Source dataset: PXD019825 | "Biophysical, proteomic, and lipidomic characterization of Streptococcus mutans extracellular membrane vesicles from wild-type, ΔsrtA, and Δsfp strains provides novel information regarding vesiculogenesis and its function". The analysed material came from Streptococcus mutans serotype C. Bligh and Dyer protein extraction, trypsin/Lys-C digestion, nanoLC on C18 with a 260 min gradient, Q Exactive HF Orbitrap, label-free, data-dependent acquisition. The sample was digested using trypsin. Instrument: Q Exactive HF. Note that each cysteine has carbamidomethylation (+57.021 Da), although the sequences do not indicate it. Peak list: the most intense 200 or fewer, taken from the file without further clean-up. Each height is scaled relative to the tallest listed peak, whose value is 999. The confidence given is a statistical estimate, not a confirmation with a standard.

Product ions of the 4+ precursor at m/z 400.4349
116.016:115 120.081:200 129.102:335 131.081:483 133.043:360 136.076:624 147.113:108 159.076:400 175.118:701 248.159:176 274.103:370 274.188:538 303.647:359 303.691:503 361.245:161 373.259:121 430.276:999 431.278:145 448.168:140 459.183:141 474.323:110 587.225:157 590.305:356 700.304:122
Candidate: MIDDGIGFDM[+15.9949]DVVR, 40% or M[+15.9949]IDDGIGFDMDVVR, 20% or something else, 40%
These differ only in where the modification sits.
Measured neutral mass: 1597.710 Da
Assigned peaks (first sequence):
120.081: immonium F
175.118: y1
274.188: y2
373.259: y3